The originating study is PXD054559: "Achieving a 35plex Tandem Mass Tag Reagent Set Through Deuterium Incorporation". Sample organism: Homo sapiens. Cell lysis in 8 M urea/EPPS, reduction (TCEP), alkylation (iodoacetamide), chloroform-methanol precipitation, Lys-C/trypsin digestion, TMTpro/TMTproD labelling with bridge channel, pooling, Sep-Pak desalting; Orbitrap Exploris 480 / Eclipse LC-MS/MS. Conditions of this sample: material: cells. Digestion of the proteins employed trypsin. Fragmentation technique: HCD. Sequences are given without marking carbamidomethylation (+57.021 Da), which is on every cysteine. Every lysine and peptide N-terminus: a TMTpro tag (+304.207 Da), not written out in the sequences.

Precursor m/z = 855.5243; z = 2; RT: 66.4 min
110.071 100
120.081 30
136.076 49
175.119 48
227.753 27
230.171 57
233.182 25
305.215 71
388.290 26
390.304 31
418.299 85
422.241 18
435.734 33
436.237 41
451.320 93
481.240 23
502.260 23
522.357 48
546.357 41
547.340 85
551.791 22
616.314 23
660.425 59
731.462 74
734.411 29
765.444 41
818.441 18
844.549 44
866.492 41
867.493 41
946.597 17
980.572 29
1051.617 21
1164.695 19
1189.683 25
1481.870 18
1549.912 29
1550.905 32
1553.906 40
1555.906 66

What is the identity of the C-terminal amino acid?
Residue: lysine (K).

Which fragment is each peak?
whole tag at 305.215 | a1 at 390.304 | b1 at 418.299 | y1 at 451.320 | y2 at 522.357 | b2 at 547.340 | b3 at 660.425 | b4 at 731.462 | y5 at 765.444 | b5 at 844.549 | y6 at 866.492 | y6 M+1 at 867.493

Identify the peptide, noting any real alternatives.
LELALTGGEAK, probability 90%

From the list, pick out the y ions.
y1, y2, y5 and y6.